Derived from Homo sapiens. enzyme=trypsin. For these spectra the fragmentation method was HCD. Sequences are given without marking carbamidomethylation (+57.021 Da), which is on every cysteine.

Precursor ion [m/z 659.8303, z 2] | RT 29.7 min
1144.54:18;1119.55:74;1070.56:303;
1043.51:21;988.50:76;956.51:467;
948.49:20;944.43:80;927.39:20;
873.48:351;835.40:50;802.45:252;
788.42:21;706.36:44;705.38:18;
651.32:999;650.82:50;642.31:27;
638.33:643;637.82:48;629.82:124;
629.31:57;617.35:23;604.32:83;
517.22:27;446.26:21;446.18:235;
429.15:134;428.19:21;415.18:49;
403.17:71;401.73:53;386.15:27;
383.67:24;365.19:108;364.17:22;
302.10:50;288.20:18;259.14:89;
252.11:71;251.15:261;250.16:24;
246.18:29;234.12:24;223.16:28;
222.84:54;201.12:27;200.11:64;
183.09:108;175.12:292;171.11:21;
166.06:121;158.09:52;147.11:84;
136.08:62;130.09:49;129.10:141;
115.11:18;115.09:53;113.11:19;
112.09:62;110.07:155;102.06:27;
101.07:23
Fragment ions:
- 112.09: Imm-R-NH3
- 158.09: y1-NH3+
- 171.11: int. AV
- 175.12: y1+
- 200.11: b1+
- 201.12: int. VT
- 259.14: y2-NH3+
- 401.73: y8++
- 428.19: b8-H2O++
- 429.15: b3-NH3+
- 446.18: b3+
- 517.22: b4+
- 650.82: precursor-H2O++
- 651.32: precursor-NH3++
- 705.38: y7+
- 802.45: y8+
- 873.48: y9+
- 927.39: b9-NH3+
- 944.43: b9+
- 988.50: y10+
- 1043.51: b10+
- 1119.55: y11+
- 1144.54: b11+
Putative peptide: (+43.01)-RMDAPTSAAVTR
How sure: 0.99
Close rivals: none found
Monoisotopic mass: 1317.6459 Da | Precursor error: +0.1 ppm | Share of listed intensity explained: 45% | Bonds covered: 8 of 11 | Order taken from the database: T6-A9